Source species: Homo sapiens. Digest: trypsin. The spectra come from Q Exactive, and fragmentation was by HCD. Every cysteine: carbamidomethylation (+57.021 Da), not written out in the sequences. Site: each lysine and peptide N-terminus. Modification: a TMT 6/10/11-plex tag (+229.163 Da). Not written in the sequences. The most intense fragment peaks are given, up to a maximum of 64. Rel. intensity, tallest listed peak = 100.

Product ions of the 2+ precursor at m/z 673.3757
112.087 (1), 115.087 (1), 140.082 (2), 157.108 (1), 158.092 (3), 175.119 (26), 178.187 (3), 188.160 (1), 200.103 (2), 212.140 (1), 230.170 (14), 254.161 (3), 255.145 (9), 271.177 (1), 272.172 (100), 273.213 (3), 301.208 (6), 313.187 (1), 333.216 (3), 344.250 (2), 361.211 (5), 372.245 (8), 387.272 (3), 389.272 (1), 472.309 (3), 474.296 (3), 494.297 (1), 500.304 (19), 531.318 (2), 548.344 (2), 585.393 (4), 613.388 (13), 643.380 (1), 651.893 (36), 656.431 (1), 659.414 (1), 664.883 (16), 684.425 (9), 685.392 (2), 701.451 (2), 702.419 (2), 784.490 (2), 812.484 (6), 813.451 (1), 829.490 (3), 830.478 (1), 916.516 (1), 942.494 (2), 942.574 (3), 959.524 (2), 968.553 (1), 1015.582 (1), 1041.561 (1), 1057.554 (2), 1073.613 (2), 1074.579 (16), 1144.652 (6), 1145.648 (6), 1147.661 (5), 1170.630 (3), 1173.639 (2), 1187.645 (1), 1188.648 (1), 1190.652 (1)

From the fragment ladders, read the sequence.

Given a precursor m/z of 673.3757 and a charge of 2+, the neutral mass equals 1344.737 Da.

For the b series, read from the N-terminus and start from a proton (1.007):
b1 301.208: +300.201 = A with the terminal +229.16
b2 372.245: +71.037 = A
b3 500.304: +128.059 = Q
b4 613.388: +113.084 = L/I
b5 684.425: +71.037 = A
b6 812.484: +128.059 = Q
b8 1074.579: +262.095 = possibly D + F, or M + M
Subtracting water and the last b ion from MH+: 253.15 = possibly P + R

From these steps alone: AAQLAQ<gap 262.095><gap 253.15>. L stands for leucine or isoleucine, which have the same mass.

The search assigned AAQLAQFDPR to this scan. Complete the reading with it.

262.095 = FD (calculated 262.095)
253.15 = PR (calculated 253.154)
The whole peptide comes to 1344.735 Da, against 1344.737 measured.

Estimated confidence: confident
Identified fragments:
272.17: y2
175.12: y1
500.30: b3
1074.58: b8
230.17: tag ion
613.39: b4
684.43: b5
255.15: y2-17
372.25: b2
301.21: b1
812.48: b6
585.39: a4
273.21: a1
254.16: y2-18
472.31: a3
158.09: y1-17
344.25: a2
1057.55: b8-17
784.49: a6
200.10: internal AQ
112.09: R-17 immonium
313.19: internal AQL
656.43: a5
157.11: y1-18